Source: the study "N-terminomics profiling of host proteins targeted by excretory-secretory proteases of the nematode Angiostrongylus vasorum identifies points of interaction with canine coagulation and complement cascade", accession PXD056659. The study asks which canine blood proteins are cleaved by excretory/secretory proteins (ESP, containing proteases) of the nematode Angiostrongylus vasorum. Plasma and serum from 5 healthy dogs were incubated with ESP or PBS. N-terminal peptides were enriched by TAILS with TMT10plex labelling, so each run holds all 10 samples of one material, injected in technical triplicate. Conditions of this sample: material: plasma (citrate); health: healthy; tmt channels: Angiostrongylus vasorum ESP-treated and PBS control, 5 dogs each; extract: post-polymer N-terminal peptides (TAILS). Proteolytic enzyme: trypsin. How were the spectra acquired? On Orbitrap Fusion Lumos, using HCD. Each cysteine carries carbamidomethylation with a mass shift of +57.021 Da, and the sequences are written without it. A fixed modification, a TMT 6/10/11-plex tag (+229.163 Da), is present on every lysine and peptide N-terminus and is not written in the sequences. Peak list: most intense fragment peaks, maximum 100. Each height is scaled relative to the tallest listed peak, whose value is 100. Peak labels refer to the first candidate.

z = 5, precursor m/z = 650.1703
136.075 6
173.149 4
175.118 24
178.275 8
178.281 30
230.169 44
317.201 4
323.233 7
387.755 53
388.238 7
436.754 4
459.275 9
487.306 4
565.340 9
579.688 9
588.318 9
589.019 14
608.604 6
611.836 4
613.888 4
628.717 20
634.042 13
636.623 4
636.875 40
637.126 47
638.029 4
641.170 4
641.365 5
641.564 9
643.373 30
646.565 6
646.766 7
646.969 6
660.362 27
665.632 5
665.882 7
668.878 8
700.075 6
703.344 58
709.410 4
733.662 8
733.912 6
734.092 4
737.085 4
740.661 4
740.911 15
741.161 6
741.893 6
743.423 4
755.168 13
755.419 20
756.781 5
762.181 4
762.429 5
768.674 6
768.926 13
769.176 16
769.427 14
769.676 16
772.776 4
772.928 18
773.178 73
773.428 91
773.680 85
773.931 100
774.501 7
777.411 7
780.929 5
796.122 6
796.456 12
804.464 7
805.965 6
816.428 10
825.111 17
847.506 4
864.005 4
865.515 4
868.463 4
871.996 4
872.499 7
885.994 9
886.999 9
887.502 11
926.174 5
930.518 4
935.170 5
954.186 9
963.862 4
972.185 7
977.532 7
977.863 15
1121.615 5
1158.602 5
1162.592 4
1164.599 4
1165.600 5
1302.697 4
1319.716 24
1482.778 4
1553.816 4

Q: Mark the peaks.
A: 175.118 [y1], 323.233 [y3++], 774.501 [y4], 387.755 [y4++], 1121.615 [y7], 611.836 [y8++], 1319.716 [y9], 660.362 [y9++], 1482.778 [y10], 741.893 [y10++], 1553.816 [y11], 777.411 [y11++], 756.781 [y13+++], 317.201 [b1], 388.238 [b2], 459.275 [b3], 588.318 [b4], 703.344 [b5], 816.428 [b6], 668.878 [b8++], 847.506 [b9++], 565.340 [b9+++], 589.019 [b10+++], 643.373 [b11+++], 709.410 [b13+++], 825.111 [b16+++], 872.499 [y5-NH3], 436.754 [y5-NH3++], 1302.697 [y9-NH3], 646.565 [parent-H2O^5], 646.766 [parent-NH3^5], 136.075 [Y immonium], 230.169 [whole tag], 646.969 [parent-NH3^5 M+1]

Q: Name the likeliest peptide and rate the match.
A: SAAEDLYKKAYPTTMDEKIR
Conf.: 99%
Other candidates: n/a

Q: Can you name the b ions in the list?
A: b1, b2, b3, b4, b5, b6, b8, b9, b10, b11, b13 and b16.